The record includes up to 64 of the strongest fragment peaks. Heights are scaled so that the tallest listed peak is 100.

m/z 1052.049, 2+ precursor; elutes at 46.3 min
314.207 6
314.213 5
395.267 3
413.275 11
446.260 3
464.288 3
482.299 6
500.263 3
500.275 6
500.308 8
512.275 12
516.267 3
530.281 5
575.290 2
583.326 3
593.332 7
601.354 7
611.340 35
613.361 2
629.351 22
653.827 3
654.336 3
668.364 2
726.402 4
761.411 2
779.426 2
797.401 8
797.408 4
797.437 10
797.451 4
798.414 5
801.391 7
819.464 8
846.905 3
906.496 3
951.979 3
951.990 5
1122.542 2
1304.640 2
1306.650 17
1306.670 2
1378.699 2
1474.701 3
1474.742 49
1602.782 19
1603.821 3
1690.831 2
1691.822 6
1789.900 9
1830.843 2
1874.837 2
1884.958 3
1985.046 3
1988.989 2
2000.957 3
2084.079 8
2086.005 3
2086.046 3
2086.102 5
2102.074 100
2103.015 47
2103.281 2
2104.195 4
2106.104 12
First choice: SILVSQ(deam)PAPSESSPYLDIAK
Probability correct: 99%
Elemental formula: C94H151N21O33
Explained intensity: 40%
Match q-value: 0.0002
Source protein: Uroporphyrinogen-III synthase (D1631_02310, A0A3M7TLA0)
Species: Chryseobacterium nematophagum
Precursor neutral mass: 2102.083 Da
Stretches of unproven order: S1-I2, P9-S12, P14-L16, D17-K20
Peak identities:
314.207 6 b3
314.213 5 ?
395.267 3 b4-H2O
413.275 11 b4
446.260 3 y4
464.288 3 ?
482.299 6 b5-H2O
500.263 3 ?
500.275 6 ?
500.308 8 b5
512.275 12 ?
516.267 3 ?
530.281 5 ?
575.290 2 ?
583.326 3 ?
593.332 7 ?
601.354 7 a6
611.340 35 b6-H2O
613.361 2 ?
629.351 22 b6
653.827 3 y12++
654.336 3 ?
668.364 2 ?
726.402 4 b7
761.411 2 ?
779.426 2 b8-H2O
797.401 8 ?
797.408 4 ?
797.437 10 b8
797.451 4 ?
798.414 5 ?
801.391 7 ?
819.464 8 y7
846.905 3 ?
906.496 3 y8
951.979 3 ?
951.990 5 y18++
1122.542 2 ?
1304.640 2 ?
1306.650 17 y12
1306.670 2 ?
1378.699 2 ?
1474.701 3 ?
1474.742 49 y14
1602.782 19 ?
1603.821 3 ?
1690.831 2 y16
1691.822 6 ?
1789.900 9 y17
1830.843 2 ?
1874.837 2 ?
1884.958 3 y18-H2O
1985.046 3 ?
1988.989 2 ?
2000.957 3 ?
2084.079 8 ?
2086.005 3 ?
2086.046 3 ?
2086.102 5 ?
2102.074 100 ?
2103.015 47 ?
2103.281 2 ?
2104.195 4 ?
2106.104 12 ?

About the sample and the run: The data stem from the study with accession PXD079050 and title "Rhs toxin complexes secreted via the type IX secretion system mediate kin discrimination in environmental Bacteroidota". The sample derives from Chryseobacterium nematophagum. The sample: material: culture supernatant (secreted proteins); time: overnight culture; extract: TCA precipitation. Digested with trypsin. The data come from timsTOF HT.